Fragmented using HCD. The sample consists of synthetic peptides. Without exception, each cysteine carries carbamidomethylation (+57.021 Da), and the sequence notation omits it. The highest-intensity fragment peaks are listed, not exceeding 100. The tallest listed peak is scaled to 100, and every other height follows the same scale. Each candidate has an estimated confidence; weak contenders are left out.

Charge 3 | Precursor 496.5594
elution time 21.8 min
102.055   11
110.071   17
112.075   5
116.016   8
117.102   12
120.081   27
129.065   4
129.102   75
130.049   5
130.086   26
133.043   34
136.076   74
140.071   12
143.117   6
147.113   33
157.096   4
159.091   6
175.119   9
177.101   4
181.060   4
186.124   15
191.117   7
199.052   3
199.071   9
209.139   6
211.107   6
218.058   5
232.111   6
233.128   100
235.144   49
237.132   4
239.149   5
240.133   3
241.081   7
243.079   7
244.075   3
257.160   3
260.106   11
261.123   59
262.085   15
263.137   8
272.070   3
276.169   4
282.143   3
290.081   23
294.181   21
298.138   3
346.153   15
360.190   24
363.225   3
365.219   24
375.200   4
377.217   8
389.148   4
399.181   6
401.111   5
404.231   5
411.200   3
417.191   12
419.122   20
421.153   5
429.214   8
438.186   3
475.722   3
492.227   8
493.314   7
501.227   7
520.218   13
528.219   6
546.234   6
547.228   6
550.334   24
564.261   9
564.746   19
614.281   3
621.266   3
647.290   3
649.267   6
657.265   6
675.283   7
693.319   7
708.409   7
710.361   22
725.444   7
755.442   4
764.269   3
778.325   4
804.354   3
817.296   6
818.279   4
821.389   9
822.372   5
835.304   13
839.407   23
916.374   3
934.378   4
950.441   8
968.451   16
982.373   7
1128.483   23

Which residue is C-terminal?
K = lysine.

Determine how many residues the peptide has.
The peptide is 12 residues long.

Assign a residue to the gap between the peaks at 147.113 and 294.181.
A difference of 147.068 is observed; it matches phenylalanine (F), residue mass 147.068.

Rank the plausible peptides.
PYVCEECGKAFK
Probability correct: 99%

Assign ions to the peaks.
233.128 a2 | 129.102 y1-H2O | 136.076 immonium Y | 261.123 b2 | 235.144 internal-YV-CO | 133.043 immonium C(cam) | 147.113 y1 | 120.081 immonium F | 130.086 y1-NH3 | 360.190 b3 | 365.219 y3 | 550.334 y5 | 1128.483 y9 | 839.407 y7 | 290.081 internal-CE | 710.361 y6 | 294.181 y2 | 419.122 internal-CEE | 564.746 y9++ | 968.451 y8 | 262.085 internal-CE-CO | 186.124 internal-GK | 346.153 internal-CGK | 520.218 b4 | 417.191 internal-CGKA | 260.106 internal-VC | 102.055 immonium E | 821.389 y7-H2O | 492.227 a4 | 950.441 y8-H2O | 263.137 internal-YV | 493.314 y4 | 649.267 b5 | 232.111 internal-VC-CO | 404.231 internal-GKAF | 401.111 internal-CEE-H2O | 218.058 internal-CG | 276.169 y2-H2O | 389.148 internal-VCE | 614.281 y10++ | 411.200 y7-H2O++ | 475.722 y8-H2O++ | 257.160 internal-GKA | 272.070 internal-CE-H2O | 621.266 a5

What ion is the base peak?
Identity of m/z 233.128: a2 - the first 2 residues (PY), charge 1+, minus CO.

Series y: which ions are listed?
y1, y2, y3, y4, y5, y6, y7, y8, y9 and y10.

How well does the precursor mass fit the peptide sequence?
-1.4 ppm, based on a calculated m/z of 496.5601.

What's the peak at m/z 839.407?
m/z 839.407 is labelled y7, which refers to the last 7 residues (ECGKAFK), charge 1+.